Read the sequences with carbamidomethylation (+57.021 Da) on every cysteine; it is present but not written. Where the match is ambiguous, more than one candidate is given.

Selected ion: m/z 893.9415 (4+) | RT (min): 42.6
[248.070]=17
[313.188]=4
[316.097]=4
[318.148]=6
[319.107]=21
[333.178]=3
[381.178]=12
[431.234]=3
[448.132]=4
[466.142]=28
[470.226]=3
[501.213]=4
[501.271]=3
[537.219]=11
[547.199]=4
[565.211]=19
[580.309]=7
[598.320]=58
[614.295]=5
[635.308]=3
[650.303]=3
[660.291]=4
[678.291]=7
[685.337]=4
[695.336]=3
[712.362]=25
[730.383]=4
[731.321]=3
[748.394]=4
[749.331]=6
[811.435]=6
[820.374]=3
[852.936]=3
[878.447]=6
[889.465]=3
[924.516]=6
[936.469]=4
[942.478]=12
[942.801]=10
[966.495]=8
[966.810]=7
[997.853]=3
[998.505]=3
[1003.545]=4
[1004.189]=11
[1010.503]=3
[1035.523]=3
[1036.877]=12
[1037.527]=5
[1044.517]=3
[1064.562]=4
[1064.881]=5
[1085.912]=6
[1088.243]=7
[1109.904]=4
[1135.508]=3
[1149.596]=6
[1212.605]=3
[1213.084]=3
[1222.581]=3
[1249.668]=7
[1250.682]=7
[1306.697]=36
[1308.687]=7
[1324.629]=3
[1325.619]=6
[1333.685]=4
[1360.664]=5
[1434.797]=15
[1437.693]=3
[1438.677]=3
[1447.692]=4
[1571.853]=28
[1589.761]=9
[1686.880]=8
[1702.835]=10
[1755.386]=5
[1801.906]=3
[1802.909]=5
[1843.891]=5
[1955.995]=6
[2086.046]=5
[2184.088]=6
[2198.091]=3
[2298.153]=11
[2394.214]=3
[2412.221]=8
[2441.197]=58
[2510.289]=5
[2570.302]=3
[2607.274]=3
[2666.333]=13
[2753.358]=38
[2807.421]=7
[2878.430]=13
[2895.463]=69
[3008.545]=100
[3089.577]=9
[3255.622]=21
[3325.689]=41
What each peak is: 333.178 = y3 +DAK, 501.271 = y5 +PA, 598.320 = y6 +P, 712.362 = y7 +N, 811.435 = y8 +V, 924.516 = y9 +L, 1249.668 = y12 +PVE, 1306.697 = y13 +G, 1434.797 = y14 +K, 1571.853 = y15 +H, 1686.880 = y16 +D, 1801.906 = y17 +D, 2441.197 = y23, 2666.333 = y25 +PK, 1333.685 = y25^2+, 889.465 = y25^3+, 2753.358 = y26 +S, 2895.463 = y28 +AA, 3008.545 = y29 +L, 3325.689 = y32 +AM[Oxidation]V, 248.070 = b2 +SC, 319.107 = b3 +A, 466.142 = b4 +M[Oxidation], 565.211 = b5 +V, 678.291 = b6 +L, 749.331 = b7 +A, 820.374 = b8 +A, 580.309 = y6-H2O, 695.336 = y7-NH3, 1035.523 = y20-NH3^2+, 2198.091 = y21-H2O, 1212.605 = y23-NH3^2+, 2807.421 = y27-NH3, 2878.430 = y28-NH3, 3089.577 = y30-H2O, 448.132 = b4-H2O, 501.213 = b5-CH4SO, 547.199 = b5-H2O, 614.295 = b6-CH4SO, 660.291 = b6-H2O, 685.337 = b7-CH4SO, 731.321 = b7-H2O, 537.219 = a5, 650.303 = a6, 313.188 = SPK internal, 318.148 = AM[Oxidation]V internal, 381.178 = PPAD internal, 431.234 = AM[Oxidation]VL internal, 1250.682 = y12 isotope, 1802.909 = y17 isotope
Match: SCAM[Oxidation]VLAASPKPQEGVEDDHKGPVELVNPPADAK - 99%
Theoretical neutral mass: 3571.7287 Da
Share of listed intensity explained: 73%
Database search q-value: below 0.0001
Organism: Sordaria macrospora

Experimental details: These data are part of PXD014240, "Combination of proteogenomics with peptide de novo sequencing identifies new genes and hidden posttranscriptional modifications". The specimen is from Sordaria macrospora. The enzyme used for digestion was trypsin.